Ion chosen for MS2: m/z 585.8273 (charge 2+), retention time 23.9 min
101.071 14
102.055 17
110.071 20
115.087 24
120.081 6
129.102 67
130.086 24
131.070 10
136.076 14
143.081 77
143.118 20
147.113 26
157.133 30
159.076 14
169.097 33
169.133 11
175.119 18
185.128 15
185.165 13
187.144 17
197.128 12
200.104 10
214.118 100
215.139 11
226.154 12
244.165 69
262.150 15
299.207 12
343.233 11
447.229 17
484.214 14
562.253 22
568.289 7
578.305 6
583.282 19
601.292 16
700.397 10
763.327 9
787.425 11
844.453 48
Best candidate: AAALGSGSAAAVPK - 0.99
PTMs: none
Formula: C50H87N15O17
Monoisotopic mass: 1169.6404 Da
Matched intensity: 62%
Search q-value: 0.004
Protein match: Forkhead box protein C1 (FOXC1, Q12948)
Protein's organism: Homo sapiens
Peak labels:
| m/z | ion |
|---|---|
| 147.11 | y1 |
| 244.17 | y2 |
| 343.23 | y3 |
| 700.40 | y8 |
| 787.43 | y9 |
| 844.45 | y10 |
| 143.08 | b2 |
| 214.12 | b3 |
| 129.10 | y1-H2O |
| 130.09 | y1-NH3 |
| 226.15 | y2-H2O |
| 115.09 | a2 |
| 157.13 | internal AL-CO |
| 159.08 | internal SA |
| 169.13 | internal VP-CO |
| 185.13 | internal AL |
| 197.13 | internal VP |

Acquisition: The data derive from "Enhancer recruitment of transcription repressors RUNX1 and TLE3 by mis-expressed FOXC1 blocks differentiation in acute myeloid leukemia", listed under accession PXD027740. Source organism: Homo sapiens. Sample details: clinical group: acute myeloid leukemia; treatment: FOXC1 antibody pull-down; extract: RIME immunoprecipitate. Digestion of the proteins employed trypsin. MS2 spectra: HCD, acquired on Q Exactive.